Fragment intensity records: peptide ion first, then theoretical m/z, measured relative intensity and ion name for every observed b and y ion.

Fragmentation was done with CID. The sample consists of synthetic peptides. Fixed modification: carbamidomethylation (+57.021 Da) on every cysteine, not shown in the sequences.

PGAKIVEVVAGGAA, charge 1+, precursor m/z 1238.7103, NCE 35
467.298 -> 2.0 <b5>
566.366 -> 6.0 <b6>
695.409 -> 7.0 <b7>
794.477 -> 22.0 <b8>
893.545 -> 48.0 <b9>
1013.599 -> 1.0 <y11>
1078.625 -> 99.0 <b12>
1149.663 -> 100.0 <b13>

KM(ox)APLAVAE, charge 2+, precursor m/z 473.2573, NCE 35
148.060 -> 13.0 <y1>
219.098 -> 56.0 <y2>
276.138 -> 1.0 <b2>
318.166 -> 7.0 <y3>
347.175 -> 5.0 <b3>
364.212 -> 31.0 <b7^2+>
389.203 -> 3.0 <y4>
399.731 -> 66.0 <b8^2+>
444.228 -> 6.0 <b4>
557.312 -> 4.0 <b5>
599.340 -> 4.0 <y6>
628.349 -> 16.0 <b6>
670.377 -> 2.0 <y7>
727.417 -> 100.0 <b7>
798.454 -> 34.0 <b8>
817.412 -> 2.0 <y8>

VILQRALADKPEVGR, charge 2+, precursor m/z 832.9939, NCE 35
331.209 -> 7.0 <y3>
460.251 -> 1.0 <y4>
557.304 -> 6.0 <y5>
610.404 -> 3.0 <b5>
667.893 -> 6.0 <b12^2+>
685.399 -> 91.0 <y6>
783.460 -> 1.0 <y14^2+>
794.525 -> 3.0 <b7>
800.426 -> 3.0 <y7>
865.562 -> 3.0 <b8>
871.463 -> 1.0 <y8>
980.589 -> 100.0 <b9>
984.547 -> 2.0 <y9>
1055.584 -> 4.0 <y10>
1108.684 -> 5.0 <b10>
1334.779 -> 5.0 <b12>
1490.869 -> 1.0 <b14>

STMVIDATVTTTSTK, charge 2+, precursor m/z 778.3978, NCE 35
248.160 -> 4.2 <y2>
320.127 -> 8.3 <b3>
335.193 -> 18.8 <y3>
419.196 -> 37.5 <b4>
436.240 -> 20.8 <y4>
512.761 -> 4.2 <y10^2+>
532.280 -> 27.1 <b5>
537.288 -> 39.6 <y5>
618.838 -> 4.2 <y12^2+>
638.336 -> 81.2 <y6>
647.307 -> 37.5 <b6>
684.358 -> 16.7 <y13^2+>
718.344 -> 31.2 <b7>
734.882 -> 25.0 <y14^2+>
737.404 -> 54.2 <y7>
819.392 -> 16.7 <b8>
838.452 -> 62.5 <y8>
909.489 -> 33.3 <y9>
918.460 -> 20.8 <b9>
1019.508 -> 25.0 <b10>
1024.516 -> 100.0 <y10>
1120.555 -> 6.2 <b11>
1137.600 -> 95.8 <y11>
1221.603 -> 8.3 <b12>
1236.668 -> 20.8 <y12>
1367.709 -> 4.2 <y13>
1409.683 -> 4.2 <b14>

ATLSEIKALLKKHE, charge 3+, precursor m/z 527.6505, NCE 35
173.092 -> 3.0 <b2>
285.119 -> 7.0 <y2>
286.176 -> 2.0 <b3>
327.700 -> 1.0 <y5^2+>
384.242 -> 1.0 <y6^2+>
413.214 -> 3.0 <y3>
419.761 -> 3.0 <y7^2+>
464.279 -> 6.0 <b9^2+>
483.808 -> 4.0 <y8^2+>
502.251 -> 2.0 <b5>
540.350 -> 7.0 <y9^2+>
541.309 -> 4.0 <y4>
604.872 -> 28.0 <y10^2+>
648.388 -> 41.0 <y11^2+>
648.916 -> 58.0 <b12^2+>
654.393 -> 6.0 <y5>
704.930 -> 100.0 <y12^2+>
717.446 -> 26.0 <b13^2+>
755.454 -> 12.0 <y13^2+>
814.467 -> 1.0 <b8>
838.515 -> 1.0 <y7>

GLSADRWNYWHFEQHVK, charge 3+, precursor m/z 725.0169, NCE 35
246.181 -> 4.8 <y2>
256.153 -> 1.2 <y4^2+>
258.145 -> 2.4 <b3>
300.659 -> 2.4 <b6^2+>
383.240 -> 6.0 <y3>
444.209 -> 3.6 <b5>
462.738 -> 26.5 <y7^2+>
511.299 -> 10.8 <y4>
532.251 -> 6.0 <b9^2+>
555.778 -> 7.2 <y8^2+>
600.310 -> 4.8 <b6>
625.291 -> 12.0 <b10^2+>
637.309 -> 14.5 <y9^2+>
640.341 -> 27.7 <y5>
694.331 -> 74.7 <y10^2+>
767.355 -> 20.5 <b12^2+>
786.389 -> 8.4 <b7>
787.410 -> 75.9 <y6>
831.876 -> 39.8 <b13^2+>
865.421 -> 32.5 <y12^2+>
895.905 -> 80.7 <b14^2+>
900.432 -> 13.3 <b8>
922.934 -> 8.4 <y13^2+>
924.469 -> 44.6 <y7>
958.453 -> 12.0 <y14^2+>
964.435 -> 100.0 <b15^2+>
1001.969 -> 53.0 <y15^2+>
1013.969 -> 91.6 <b16^2+>
1063.496 -> 30.1 <b9>
1110.548 -> 8.4 <y8>
1249.575 -> 37.4 <b10>
1273.611 -> 1.2 <y9>
1386.634 -> 2.4 <b11>
1387.654 -> 2.4 <y10>

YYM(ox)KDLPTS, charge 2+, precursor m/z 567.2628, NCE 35
207.098 -> 3.2 <y2>
304.150 -> 58.1 <y3>
327.134 -> 19.4 <b2>
417.234 -> 6.5 <y4>
464.218 -> 17.7 <b7^2+>
474.169 -> 12.9 <b3>
485.731 -> 19.4 <y8^2+>
514.742 -> 93.6 <b8^2+>
532.261 -> 3.2 <y5>
602.264 -> 4.8 <b4>
660.356 -> 17.7 <y6>
717.291 -> 12.9 <b5>
807.392 -> 62.9 <y7>
830.375 -> 100.0 <b6>
927.428 -> 1.6 <b7>
970.455 -> 4.8 <y8>
1028.476 -> 3.2 <b8>

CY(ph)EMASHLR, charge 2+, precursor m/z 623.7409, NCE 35
175.119 -> 2.0 <y1>
288.203 -> 26.0 <y2>
292.169 -> 1.0 <y5^2+>
404.068 -> 44.0 <b2>
422.211 -> 3.0 <y7^2+>
425.262 -> 42.0 <y3>
480.143 -> 2.0 <b7^2+>
512.294 -> 100.0 <y4>
533.110 -> 76.0 <b3>
543.726 -> 12.0 <y8^2+>
583.331 -> 89.0 <y5>
664.151 -> 19.0 <b4>
714.372 -> 50.0 <y6>
735.188 -> 18.0 <b5>
843.414 -> 57.0 <y7>
959.279 -> 6.0 <b7>
1072.363 -> 12.0 <b8>
1086.444 -> 1.0 <y8>